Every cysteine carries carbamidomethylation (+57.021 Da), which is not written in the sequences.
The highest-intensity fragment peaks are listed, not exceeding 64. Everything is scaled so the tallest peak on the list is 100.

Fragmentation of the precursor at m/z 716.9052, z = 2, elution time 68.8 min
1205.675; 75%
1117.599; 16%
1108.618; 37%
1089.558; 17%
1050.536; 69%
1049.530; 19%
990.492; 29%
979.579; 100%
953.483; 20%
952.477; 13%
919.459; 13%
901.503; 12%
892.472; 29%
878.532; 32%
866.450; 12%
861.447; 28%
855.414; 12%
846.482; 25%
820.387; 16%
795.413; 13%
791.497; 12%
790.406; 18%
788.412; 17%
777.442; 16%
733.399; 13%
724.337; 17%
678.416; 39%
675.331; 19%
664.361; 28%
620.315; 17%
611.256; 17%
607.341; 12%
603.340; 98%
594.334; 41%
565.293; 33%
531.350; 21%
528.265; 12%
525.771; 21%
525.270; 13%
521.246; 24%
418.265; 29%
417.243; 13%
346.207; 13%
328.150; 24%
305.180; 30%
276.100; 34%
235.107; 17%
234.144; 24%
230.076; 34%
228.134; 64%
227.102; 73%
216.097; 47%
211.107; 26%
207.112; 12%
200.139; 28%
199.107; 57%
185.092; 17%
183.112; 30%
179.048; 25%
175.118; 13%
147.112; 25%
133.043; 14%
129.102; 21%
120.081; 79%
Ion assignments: y1 = 147.11, y2 = 234.14, y3 = 305.18, y4 = 418.27, y5 = 531.35, y6 = 678.42, y7 = 791.50, y8 = 878.53, y9 = 979.58, y10 = 1108.62, y11 = 1205.68, y11++ = 603.34, b2 = 228.13, y1-H2O = 129.10, y11-H2O++ = 594.33, b2-NH3 = 211.11, a2 = 200.14, internal-PE-CO = 199.11, internal-PE = 227.10, internal-PET = 328.15, internal-PETSL = 528.27, internal-PETSLF = 675.33, imm F = 120.08
Candidate sequences:
1) LNPETSLFIIASK, probability 99%
Formula: C66H109N15O20 | Explained intensity: 53% | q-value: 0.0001 | Source protein: Glucose-6-phosphate isomerase (LOC116289815, A0A6P8HIW4) | Neutral mass: 1431.796 Da | Order not fixed by the main ion series: L1-N2

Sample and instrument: The sample was taken from Actinia fragacea. Recorded for this sample: material: nematocysts; extract: SDT buffer protein extract, trypsin digest. Protease for the digest: trypsin. MS/MS acquired on Q Exactive HF.